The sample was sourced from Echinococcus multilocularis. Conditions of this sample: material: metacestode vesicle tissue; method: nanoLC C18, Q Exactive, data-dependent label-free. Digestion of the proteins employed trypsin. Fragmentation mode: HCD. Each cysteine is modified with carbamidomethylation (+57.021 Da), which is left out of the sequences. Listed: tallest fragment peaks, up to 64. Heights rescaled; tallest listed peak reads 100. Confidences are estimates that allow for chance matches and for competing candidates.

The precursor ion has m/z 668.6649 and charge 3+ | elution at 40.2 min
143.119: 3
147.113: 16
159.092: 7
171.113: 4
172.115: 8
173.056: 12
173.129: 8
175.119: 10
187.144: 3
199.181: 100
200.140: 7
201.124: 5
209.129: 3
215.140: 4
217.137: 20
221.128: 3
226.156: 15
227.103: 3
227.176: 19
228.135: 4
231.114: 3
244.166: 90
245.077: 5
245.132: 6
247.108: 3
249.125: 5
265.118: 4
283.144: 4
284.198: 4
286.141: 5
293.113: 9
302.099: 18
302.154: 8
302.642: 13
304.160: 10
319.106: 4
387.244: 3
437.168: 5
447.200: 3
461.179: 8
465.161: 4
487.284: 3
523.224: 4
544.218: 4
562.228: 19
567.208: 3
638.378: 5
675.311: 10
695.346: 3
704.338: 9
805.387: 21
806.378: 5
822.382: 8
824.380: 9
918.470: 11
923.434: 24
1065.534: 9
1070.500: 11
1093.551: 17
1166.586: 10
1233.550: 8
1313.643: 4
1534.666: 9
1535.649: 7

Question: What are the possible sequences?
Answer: LIGDEYFTFITGCKDPK
Conf.: confident

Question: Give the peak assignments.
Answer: 199.181 a2; 244.166 y2; 805.387 y7; 227.176 b2; 302.099 internal-GDE; 147.113 y1; 226.156 y2-H2O; 173.056 internal-GD; 918.470 y8; 1166.586 y10; 704.338 y6; 293.113 internal-EY; 1065.534 y9; 461.179 internal-GCKD; 286.141 internal-IGD; 245.077 internal-DE; 249.125 internal-FT; 215.140 internal-IT; 319.106 internal-TGC; 1313.643 y11; 465.161 internal-GDEY; 265.118 internal-EY-CO; 171.113 internal-IG; 284.198 b3; 487.284 y4; 231.114 internal-FT-H2O; 447.200 internal-TGCK; 143.119 internal-IG-CO; 187.144 internal-IT-CO; 221.128 internal-FT-CO

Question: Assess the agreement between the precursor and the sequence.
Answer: The computed m/z is 668.6643; the error is therefore +0.9 ppm.

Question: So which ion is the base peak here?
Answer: m/z 199.181 represents a2, namely the first 2 residues (LI), charge 1+, minus CO.